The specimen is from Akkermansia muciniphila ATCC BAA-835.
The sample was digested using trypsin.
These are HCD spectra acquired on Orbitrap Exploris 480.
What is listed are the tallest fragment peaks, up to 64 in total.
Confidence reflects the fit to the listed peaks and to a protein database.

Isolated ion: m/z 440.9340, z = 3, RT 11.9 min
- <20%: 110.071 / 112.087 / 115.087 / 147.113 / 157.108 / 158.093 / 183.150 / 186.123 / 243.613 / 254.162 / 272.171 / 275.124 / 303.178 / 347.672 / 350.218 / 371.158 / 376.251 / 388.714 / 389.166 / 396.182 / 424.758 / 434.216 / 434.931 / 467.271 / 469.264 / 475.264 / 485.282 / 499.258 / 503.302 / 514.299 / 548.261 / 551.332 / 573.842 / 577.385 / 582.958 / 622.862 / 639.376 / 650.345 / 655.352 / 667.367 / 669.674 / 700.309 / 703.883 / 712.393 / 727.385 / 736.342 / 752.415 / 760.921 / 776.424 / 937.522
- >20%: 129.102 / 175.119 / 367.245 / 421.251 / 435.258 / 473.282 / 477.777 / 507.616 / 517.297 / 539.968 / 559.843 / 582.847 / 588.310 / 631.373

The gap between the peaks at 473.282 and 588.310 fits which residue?
A difference of 115.028 is observed; it matches aspartate (D), residue mass 115.027.

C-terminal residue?
Arginine (R).

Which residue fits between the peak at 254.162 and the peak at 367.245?
The gap is 113.083, which matches leucine or isoleucine (L/I), residue mass 113.084.

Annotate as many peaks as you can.
m/z 175.119: y1
m/z 473.282: y4
m/z 588.310: y5
m/z 477.777: y8++
m/z 582.847: y10++
m/z 254.162: b2
m/z 367.245: b3
m/z 577.385: b5
m/z 424.758: b7++
m/z 517.297: b9++
m/z 573.842: b10++
m/z 157.108: y1-H2O
m/z 158.093: y1-NH3
m/z 727.385: y6-NH3
m/z 937.522: y8-NH3
m/z 469.264: y8-NH3++
m/z 350.218: b3-NH3
m/z 434.931: p-H2O+++
m/z 435.258: p-NH3+++
m/z 112.087: imm(R-NH3)

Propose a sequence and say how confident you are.
RPIPIRDGQIR (confident)
Probably co-isolated: RGAVTVSTNMAGR (3+, m/z 440.57): y3 303.178, y4 434.216, b5 485.282, y5 548.261, y7 736.342